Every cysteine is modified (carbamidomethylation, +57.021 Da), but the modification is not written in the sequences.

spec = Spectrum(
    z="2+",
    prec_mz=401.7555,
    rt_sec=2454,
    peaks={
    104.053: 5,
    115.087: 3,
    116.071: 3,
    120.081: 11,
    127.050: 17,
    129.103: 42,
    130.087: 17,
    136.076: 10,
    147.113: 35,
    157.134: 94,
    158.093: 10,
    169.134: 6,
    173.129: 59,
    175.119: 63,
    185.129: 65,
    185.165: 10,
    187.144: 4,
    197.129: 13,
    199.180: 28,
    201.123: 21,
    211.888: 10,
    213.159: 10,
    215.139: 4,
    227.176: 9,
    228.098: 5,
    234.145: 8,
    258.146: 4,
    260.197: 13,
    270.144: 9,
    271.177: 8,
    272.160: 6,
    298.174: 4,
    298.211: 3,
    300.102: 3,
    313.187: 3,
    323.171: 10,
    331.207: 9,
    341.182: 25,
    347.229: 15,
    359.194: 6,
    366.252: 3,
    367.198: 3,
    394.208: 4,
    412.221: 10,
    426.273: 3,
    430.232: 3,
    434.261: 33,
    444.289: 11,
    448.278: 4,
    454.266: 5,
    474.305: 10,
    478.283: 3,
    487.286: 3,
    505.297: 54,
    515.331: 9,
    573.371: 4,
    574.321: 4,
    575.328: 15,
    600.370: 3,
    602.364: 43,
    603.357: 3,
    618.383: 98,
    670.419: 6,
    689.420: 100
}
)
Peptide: IALASSIK [99%]
Modified residues: none | Mass error: +0.6 ppm | Matched intensity: 60% | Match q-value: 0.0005 | Protein: Transcriptional regulator, TPR family (CD630_36680, Q181S0) | Location: 340-347 | Measured neutral mass: 801.496 Da
Interpreted peaks: y1-H2O at 129.103; y1-NH3 at 130.087; y1 at 147.113; a2 at 157.134; int SI-CO at 173.129; b2 at 185.129; int SI at 201.123; y2 at 260.197; int LAS at 272.160; b3 at 298.211; y3 at 347.229; int LASS at 359.194; y4 at 434.261; y5-H2O at 487.286; y5 at 505.297; y6-H2O at 600.370; y6 at 618.383; y7 at 689.420

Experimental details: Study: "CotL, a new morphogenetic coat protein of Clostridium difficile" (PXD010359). The sample analysed here came from Clostridioides difficile 630. Sample details: strain: 630; material: spores; extract: total spore proteins, urea 8 M. For digestion, trypsin was used. Instrument: Q Exactive HF (fragmentation by HCD).